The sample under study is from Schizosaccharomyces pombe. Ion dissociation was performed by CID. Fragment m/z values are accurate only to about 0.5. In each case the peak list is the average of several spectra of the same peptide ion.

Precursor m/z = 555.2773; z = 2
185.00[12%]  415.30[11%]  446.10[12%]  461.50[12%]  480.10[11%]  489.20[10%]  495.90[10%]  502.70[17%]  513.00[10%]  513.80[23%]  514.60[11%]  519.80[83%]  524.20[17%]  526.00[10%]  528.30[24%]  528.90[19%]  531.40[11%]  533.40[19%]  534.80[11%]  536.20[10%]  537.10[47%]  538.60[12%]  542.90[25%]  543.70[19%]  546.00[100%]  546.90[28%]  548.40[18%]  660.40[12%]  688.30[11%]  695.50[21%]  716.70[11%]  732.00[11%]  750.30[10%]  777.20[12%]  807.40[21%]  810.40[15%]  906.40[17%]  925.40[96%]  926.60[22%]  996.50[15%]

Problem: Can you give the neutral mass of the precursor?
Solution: Subtract 1.00728 from the m/z and multiply the result by 2: 1108.540 Da.

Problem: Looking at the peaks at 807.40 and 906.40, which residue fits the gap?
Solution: The gap is 99.00, which matches valine (V), residue mass 99.07.

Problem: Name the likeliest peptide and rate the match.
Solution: IADDFSSAVGK [0.99]

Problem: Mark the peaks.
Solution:
m/z 461.50: y5
m/z 548.40: y6
m/z 695.50: y7
m/z 810.40: y8
m/z 925.40: y9
m/z 996.50: y10
m/z 185.00: b2
m/z 415.30: b4
m/z 807.40: b8
m/z 906.40: b9
m/z 531.40: y6-NH3
m/z 546.00: p-H2O++
m/z 926.60: y9 M+1